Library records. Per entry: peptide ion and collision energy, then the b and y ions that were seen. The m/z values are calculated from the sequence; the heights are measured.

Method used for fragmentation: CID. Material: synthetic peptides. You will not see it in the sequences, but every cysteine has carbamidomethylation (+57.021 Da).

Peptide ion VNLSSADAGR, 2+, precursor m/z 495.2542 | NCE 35
175.119 1 [y1+] / 214.119 57 [b2+] / 232.140 4 [y2+] /
303.178 13 [y3+] / 327.203 37 [b3+] / 388.698 5 [y8++] /
414.235 16 [b4+] / 418.204 17 [y4+] / 445.720 9 [y9++] /
489.242 17 [y5+] / 572.304 5 [b6+] / 576.274 59 [y6+] /
663.306 100 [y7+] / 687.331 4 [b7+] / 758.368 4 [b8+] /
776.390 71 [y8+] / 890.433 5 [y9+]

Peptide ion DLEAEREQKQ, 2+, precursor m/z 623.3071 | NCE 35
229.118 17 [b2+] / 275.171 10 [y2+] / 344.690 1 [y5++] /
358.161 16 [b3+] / 403.230 9 [y3+] / 409.212 2 [y6++] /
429.198 10 [b4+] / 444.730 30 [y7++] / 486.225 2 [b8++] /
509.252 34 [y8++] / 532.273 6 [y4+] / 550.273 14 [b9++] /
558.241 9 [b5+] / 565.794 100 [y9++] / 688.374 29 [y5+] /
714.342 14 [b6+] / 817.416 20 [y6+] / 843.384 57 [b7+] /
888.453 30 [y7+] / 971.443 89 [b8+] / 1017.496 14 [y8+] /
1099.538 75 [b9+]

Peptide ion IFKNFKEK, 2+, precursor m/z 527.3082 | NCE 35
261.160 16 [b2+] / 276.155 18 [y2+] / 389.255 7 [b3+] /
397.232 41 [y6++] / 404.250 5 [y3+] / 454.255 11 [b7++] /
470.766 100 [y7++] / 503.298 13 [b4+] / 551.319 13 [y4+] /
650.366 10 [b5+] / 665.362 67 [y5+] / 778.461 15 [b6+] /
793.457 84 [y6+] / 907.504 18 [b7+] / 940.525 11 [y7+]

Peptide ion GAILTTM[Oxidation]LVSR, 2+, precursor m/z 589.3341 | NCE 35
175.119 8 [y1+] / 242.150 28 [b3+] / 262.151 64 [y2+] /
355.234 24 [b4+] / 361.219 30 [y3+] / 412.221 4 [y7++] /
456.282 26 [b5+] / 468.763 22 [y8++] / 474.303 30 [y4+] /
525.305 46 [y9++] / 557.329 30 [b6+] / 621.339 22 [y5+] /
704.365 28 [b7+] / 722.387 64 [y6+] / 817.449 28 [b8+] /
823.434 100 [y7+] / 916.517 90 [b9+] / 936.518 58 [y8+] /
1003.549 22 [b10+] / 1049.602 2 [y9+]

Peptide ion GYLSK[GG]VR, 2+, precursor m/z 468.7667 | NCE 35
175.119 14 [y1+] / 221.092 35 [b2+] / 274.187 30 [y2+] /
302.182 2 [y4++] / 334.176 26 [b3+] / 358.724 77 [y5++] /
421.208 10 [b4+] / 440.256 47 [y6++] / 516.325 22 [y3+] /
603.357 100 [y4+] / 663.346 20 [b5+] / 716.441 47 [y5+] /
762.414 13 [b6+]

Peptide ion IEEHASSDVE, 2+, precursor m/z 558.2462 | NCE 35
243.134 3 [b2+] / 247.129 6 [y2+] / 362.156 2 [y3+] /
435.185 10 [b8++] / 449.188 5 [y4+] / 484.720 32 [b9++] /
501.704 4 [y9++] / 509.235 4 [b4+] / 536.220 9 [y5+] /
580.273 7 [b5+] / 607.257 2 [y6+] / 667.305 8 [b6+] /
744.316 2 [y7+] / 754.337 5 [b7+] / 869.364 30 [b8+] /
873.358 9 [y8+] / 968.432 100 [b9+] / 1002.401 2 [y9+]

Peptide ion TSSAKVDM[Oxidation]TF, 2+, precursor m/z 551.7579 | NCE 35
166.086 26 [y1+] / 189.087 26 [b2+] / 267.134 53 [y2+] /
287.663 5 [b6++] / 347.156 11 [b4+] / 378.683 16 [y6++] /
414.169 16 [y3+] / 418.695 21 [b8++] / 457.718 11 [y8++] /
469.218 100 [b9++] / 475.251 26 [b5+] / 501.234 11 [y9++] /
529.196 47 [y4+] / 574.320 32 [b6+] / 628.265 26 [y5+] /
689.346 26 [b7+] / 756.360 21 [y6+] / 827.397 21 [y7+] /
836.382 68 [b8+] / 914.429 89 [y8+] / 937.430 63 [b9+]

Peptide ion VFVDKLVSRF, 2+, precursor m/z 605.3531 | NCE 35
247.144 10 [b2+] / 346.213 2 [b3+] / 375.237 2 [y6++] /
409.219 10 [y3+] / 432.751 1 [y7++] / 461.239 10 [b4+] /
482.285 19 [y8++] / 508.288 38 [y4+] / 522.814 100 [b9++] /
555.819 16 [y9++] / 589.334 6 [b5+] / 621.372 16 [y5+] /
702.419 7 [b6+] / 749.467 9 [y6+] / 801.487 5 [b7+] /
864.494 10 [y7+] / 963.562 7 [y8+] / 1044.620 20 [b9+]